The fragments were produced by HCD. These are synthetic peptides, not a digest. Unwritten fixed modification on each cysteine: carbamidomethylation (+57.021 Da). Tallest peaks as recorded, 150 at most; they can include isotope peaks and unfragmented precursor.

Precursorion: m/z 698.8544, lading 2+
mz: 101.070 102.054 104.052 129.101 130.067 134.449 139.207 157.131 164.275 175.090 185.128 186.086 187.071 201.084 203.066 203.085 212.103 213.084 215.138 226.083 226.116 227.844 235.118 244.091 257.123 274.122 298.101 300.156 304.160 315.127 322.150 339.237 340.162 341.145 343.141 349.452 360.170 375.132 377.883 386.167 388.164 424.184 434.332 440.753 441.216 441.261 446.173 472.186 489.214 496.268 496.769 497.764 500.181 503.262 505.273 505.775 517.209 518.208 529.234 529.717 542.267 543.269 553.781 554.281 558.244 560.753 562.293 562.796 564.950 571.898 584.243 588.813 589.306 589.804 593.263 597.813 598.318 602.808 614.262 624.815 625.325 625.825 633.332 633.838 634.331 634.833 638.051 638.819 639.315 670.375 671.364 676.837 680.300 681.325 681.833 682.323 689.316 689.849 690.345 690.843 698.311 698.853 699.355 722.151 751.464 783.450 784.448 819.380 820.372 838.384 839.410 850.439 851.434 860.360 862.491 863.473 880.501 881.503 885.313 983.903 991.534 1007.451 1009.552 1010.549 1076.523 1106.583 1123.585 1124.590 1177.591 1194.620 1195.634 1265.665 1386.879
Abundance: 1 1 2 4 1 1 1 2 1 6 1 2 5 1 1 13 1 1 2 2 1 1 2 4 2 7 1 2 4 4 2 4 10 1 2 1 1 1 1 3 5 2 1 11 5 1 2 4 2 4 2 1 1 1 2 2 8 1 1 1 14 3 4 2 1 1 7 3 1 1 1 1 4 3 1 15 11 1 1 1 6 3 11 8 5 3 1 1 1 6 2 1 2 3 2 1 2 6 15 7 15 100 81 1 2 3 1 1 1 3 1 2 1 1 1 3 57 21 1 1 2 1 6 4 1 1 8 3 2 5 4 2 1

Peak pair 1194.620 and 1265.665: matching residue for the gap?
The difference is 71.045, which corresponds to alanine (A), residue mass 71.037.

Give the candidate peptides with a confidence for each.
MAANEPLKTHRE 0.99

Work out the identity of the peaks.
- Imm-E, 102.054
- Imm-M, 104.052
- a2, 175.090
- internal AN, 186.086
- b2, 203.085
- internal NE-H2O, 226.083
- internal NE, 244.091
- internal AAN, 257.123
- b3, 274.122
- y2, 304.160
- internal ANE, 315.127
- internal PLK, 339.237
- internal NEP, 341.145
- a4, 360.170
- internal AANE, 386.167
- b4, 388.164
- y7++, 440.753
- y3, 441.216
- a5, 489.214
- y8-H2O++, 496.268
- y8-H2O++ isotope, 496.769
- b5-NH3, 500.181
- y8++, 505.273
- y8++ isotope, 505.775
- b5, 517.209
- b5 isotope, 518.208
- y4, 542.267
- y4 isotope, 543.269
- y9-NH3++, 553.781
- y9-NH3++ isotope, 554.281
- y9++, 562.293
- y9++ isotope, 562.796
- y10-H2O++, 588.813
- y10-NH3++, 589.306
- y10-NH3++ isotope, 589.804
- y10++, 597.813
- y10++ isotope, 598.318
- b6, 614.262
- y11-NH3++, 624.815
- b11++, 625.325
- b11++ isotope, 625.825
- y11++, 633.332
- y11++ isotope, 633.838
- precursor-H2O++, 689.849
- precursor-NH3++, 690.345
- precursor-NH3++ isotope, 690.843
- precursor++, 698.853
- precursor++ isotope, 699.355
- y6, 783.450
- y6 isotope, 784.448
- y7-H2O, 862.491
- y7-NH3, 863.473
- y7, 880.501
- y7 isotope, 881.503
- y8-H2O, 991.534
- y8, 1009.552
- y8 isotope, 1010.549
- b10-NH3, 1076.523
- y9, 1123.585
- y9 isotope, 1124.590
- y10-NH3, 1177.591
- y10, 1194.620
- y11, 1265.665

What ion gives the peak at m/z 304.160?
m/z 304.160 is y2: the last 2 residues (RE), charge 1+.

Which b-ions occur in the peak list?
b2, b3, b4, b5, b6 and b11.

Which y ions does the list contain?
y2, y3, y4, y6, y7, y8, y9, y10 and y11.

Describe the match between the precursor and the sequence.
theoretical_mz=698.8537; error=+1.0 ppm.